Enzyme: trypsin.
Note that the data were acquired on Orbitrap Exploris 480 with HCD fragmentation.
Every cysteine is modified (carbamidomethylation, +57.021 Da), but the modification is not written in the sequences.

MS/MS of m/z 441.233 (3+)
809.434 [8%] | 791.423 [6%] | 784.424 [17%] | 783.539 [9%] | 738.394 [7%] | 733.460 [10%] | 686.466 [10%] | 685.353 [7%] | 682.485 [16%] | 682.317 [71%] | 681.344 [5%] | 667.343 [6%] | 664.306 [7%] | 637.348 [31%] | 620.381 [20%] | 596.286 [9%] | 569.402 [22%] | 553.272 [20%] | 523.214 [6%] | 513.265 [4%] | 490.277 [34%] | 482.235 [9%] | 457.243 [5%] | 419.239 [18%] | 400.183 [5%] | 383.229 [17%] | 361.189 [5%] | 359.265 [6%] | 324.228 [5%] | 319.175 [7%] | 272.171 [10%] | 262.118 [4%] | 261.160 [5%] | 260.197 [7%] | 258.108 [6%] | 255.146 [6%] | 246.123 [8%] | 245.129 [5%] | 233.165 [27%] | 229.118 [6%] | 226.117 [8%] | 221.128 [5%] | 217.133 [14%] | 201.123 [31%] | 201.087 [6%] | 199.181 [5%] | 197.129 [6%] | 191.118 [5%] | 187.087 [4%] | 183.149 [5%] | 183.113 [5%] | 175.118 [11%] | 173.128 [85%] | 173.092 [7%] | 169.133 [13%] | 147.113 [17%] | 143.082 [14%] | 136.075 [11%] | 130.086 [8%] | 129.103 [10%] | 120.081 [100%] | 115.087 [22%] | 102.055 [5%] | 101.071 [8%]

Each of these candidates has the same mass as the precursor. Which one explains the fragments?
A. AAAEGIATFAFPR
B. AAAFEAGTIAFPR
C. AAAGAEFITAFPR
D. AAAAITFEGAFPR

A (AAAEGIATFAFPR). Compare the matched b and y ions: 12 for A, 6 for B, 5 for C and 5 for D.

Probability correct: 0.99
Peak assignments: imm. E = 102.06; a2 = 115.09; imm. F = 120.08; b2 = 143.08; y1 = 175.12; y2-17 = 255.15; int. AEG = 258.11; y2 = 272.17; y5^2+ = 319.18; y6-17^2+ = 361.19; b5 = 400.18; y3 = 419.24; y4 = 490.28; b6 = 513.27; y5 = 637.35; b8-18 = 667.34; b8 = 685.35; y6 = 738.39; y7-18 = 791.42; y7 = 809.43